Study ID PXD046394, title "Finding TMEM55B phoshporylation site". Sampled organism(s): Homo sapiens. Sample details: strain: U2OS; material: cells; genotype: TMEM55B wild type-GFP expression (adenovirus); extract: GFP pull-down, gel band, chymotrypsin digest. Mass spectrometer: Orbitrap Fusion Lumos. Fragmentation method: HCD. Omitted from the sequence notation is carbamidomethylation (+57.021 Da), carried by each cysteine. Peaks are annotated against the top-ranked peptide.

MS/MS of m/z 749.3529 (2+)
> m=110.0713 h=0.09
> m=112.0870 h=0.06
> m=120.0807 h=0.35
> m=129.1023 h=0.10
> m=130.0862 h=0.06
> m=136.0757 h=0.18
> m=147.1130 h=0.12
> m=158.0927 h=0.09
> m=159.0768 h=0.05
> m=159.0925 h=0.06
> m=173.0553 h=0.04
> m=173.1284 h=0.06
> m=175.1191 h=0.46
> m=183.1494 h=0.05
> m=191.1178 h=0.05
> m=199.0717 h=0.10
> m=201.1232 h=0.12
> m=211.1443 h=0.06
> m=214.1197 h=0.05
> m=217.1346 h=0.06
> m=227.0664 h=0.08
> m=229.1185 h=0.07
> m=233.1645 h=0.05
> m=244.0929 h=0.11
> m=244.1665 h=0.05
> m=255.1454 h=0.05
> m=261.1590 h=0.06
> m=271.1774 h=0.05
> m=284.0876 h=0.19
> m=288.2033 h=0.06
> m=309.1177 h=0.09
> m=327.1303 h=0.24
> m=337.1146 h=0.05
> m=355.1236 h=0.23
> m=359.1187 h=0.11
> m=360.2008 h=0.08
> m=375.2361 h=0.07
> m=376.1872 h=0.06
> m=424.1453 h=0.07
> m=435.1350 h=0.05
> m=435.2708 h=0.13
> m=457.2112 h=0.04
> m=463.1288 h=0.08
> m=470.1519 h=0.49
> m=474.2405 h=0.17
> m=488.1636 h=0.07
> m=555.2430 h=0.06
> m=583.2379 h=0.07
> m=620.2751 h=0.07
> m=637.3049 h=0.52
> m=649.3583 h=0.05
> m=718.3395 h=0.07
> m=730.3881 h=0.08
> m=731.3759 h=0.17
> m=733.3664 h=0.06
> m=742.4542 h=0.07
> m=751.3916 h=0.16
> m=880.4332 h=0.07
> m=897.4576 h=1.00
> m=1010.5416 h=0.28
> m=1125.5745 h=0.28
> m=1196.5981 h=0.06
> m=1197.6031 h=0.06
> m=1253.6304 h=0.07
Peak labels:
175.1191 → y(1)
360.2008 → y(3)
474.2405 → y(4)
637.3049 → y(5)
897.4576 → y(7)
1010.5416 → y(8)
1125.5745 → y(9)
1196.5981 → y(10)
1253.6304 → y(11)
488.1636 → b(5)
158.0927 → y(1)-NH3
457.2112 → y(4)-NH3
620.2751 → y(5)-NH3
733.3664 → y(6)-NH3
880.4332 → y(7)-NH3
227.0664 → b(2)-H2O
284.0876 → b(3)-H2O
355.1236 → b(4)-H2O
470.1519 → b(5)-H2O
583.2379 → b(6)-H2O
173.0553 → int. N(+0.98)G
201.1232 → int. DI-CO
229.1185 → int. DI
233.1645 → int. IF-CO
244.0929 → int. N(+0.98)GA
261.1590 → int. IF
359.1187 → int. N(+0.98)GAD
376.1872 → int. DIF
112.0870 → imm(R-NH3)
120.0807 → imm(F)
136.0757 → imm(Y)
1197.6031 → y(10) M+1
Leading candidate: EN(+0.98)GADIFLYNANR, highly likely, 95%
Mods: deamidation on N2
Chemical formula: C65H96N18O23
Theoretical neutral mass: 1496.6896 Da
Mass error: +1.1 ppm
Bonds covered: 9 of 12
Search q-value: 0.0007
Protein match: Dual E2 ubiquitin-conjugating enzyme/E3 ubiquitin-protein ligase BIRC6 (BIRC6, Q9NR09)
Order not fixed by the main ion series: E1-N2, F7-L8, A11-N12